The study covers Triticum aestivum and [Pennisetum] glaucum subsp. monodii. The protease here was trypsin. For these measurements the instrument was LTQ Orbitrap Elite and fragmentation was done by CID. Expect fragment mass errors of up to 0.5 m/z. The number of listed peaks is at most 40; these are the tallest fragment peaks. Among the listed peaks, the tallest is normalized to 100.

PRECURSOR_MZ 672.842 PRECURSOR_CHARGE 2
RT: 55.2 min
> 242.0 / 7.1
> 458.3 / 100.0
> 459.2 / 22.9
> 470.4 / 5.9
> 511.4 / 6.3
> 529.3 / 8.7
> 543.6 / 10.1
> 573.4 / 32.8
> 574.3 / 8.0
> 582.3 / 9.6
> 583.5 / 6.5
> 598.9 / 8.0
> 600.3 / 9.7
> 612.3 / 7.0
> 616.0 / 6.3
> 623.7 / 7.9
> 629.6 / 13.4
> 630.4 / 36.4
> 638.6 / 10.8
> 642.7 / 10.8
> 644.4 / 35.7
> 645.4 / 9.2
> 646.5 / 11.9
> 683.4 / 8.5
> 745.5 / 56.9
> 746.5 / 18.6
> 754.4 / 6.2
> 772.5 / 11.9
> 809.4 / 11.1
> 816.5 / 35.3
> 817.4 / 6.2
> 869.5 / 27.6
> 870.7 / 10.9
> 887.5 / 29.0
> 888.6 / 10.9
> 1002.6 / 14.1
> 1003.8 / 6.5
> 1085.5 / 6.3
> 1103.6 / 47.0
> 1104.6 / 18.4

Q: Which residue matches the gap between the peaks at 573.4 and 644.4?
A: It works out to 71.0, which fits alanine (A) (residue mass 71.0).

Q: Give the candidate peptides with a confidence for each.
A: IQTDAATADPSVR
Chance of being right: 0.99

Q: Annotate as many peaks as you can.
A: 458.3 = y4 or b4, 511.4 = b5-H2O, 529.3 = b5, 573.4 = y5, 574.3 = y5 iso1, 582.3 = b6-H2O, 600.3 = b6, 644.4 = y6, 645.4 = y6 iso1, 683.4 = b7-H2O, 745.5 = y7, 746.5 = y7 iso1, 754.4 = b8-H2O, 772.5 = b8, 816.5 = y8, 817.4 = y8 iso1, 869.5 = b9-H2O or y9-H2O, 887.5 = y9 or b9, 1002.6 = y10, 1085.5 = y11-H2O, 1103.6 = y11, 1104.6 = y11 iso1

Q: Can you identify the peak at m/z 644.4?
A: That peak, m/z 644.4, is y6: the last 6 residues (ADPSVR), charge 1+.

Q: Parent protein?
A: Ubiquitin-like domain-containing protein (LOC123142969, A0A3B6QAK3, Triticum aestivum), residues 311 to 323 (not unique: other genes encoding it, 2).

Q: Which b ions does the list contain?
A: b5, b6 and b8.

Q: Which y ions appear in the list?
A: y5, y6, y7, y8, y10 and y11.